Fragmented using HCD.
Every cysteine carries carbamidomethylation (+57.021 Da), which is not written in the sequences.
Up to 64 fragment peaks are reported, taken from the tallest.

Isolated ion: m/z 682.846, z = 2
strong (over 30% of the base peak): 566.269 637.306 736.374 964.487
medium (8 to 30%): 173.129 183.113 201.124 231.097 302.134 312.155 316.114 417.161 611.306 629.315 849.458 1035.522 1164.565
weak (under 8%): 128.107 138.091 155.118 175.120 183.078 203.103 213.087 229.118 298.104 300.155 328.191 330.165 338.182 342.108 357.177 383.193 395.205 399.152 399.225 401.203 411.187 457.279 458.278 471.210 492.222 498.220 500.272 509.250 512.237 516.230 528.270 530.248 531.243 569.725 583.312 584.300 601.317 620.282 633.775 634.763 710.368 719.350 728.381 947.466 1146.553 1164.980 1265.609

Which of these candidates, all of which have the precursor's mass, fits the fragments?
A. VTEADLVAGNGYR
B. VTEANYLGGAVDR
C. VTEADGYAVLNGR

VTEADLVAGNGYR, choice A.

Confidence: firm, 99%
Matched peaks:
  173.129 a(2)+
  175.120 y(1)+
  183.113 b(2)-H2O+
  201.124 b(2)+
  203.103 int. TE-CO
  213.087 int. TE-H2O
  229.118 int. DL
  231.097 int. TE
  298.104 int. EAD-H2O
  300.155 int. ADL
  302.134 int. TEA
  312.155 b(3)-H2O+
  316.114 int. EAD
  330.165 b(3)+
  338.182 y(2)+
  383.193 b(4)-H2O+
  395.205 y(3)+
  399.225 int. ADLV
  401.203 b(4)+
  417.161 int. TEAD
  492.222 y(4)-NH3+
  498.220 b(5)-H2O+
  509.250 y(4)+
  516.230 b(5)+
  566.269 y(5)+
  601.317 a(6)+
  611.306 b(6)-H2O+
  620.282 y(6)-NH3+
  629.315 b(6)+
  637.306 y(6)+
  710.368 b(7)-H2O+
  719.350 y(7)-NH3+
  728.381 b(7)+
  736.374 y(7)+
  849.458 y(8)+
  947.466 y(9)-NH3+
  964.487 y(9)+
  1035.522 y(10)+
  1146.553 y(11)-H2O+
  1164.565 y(11)+
  1265.609 y(12)+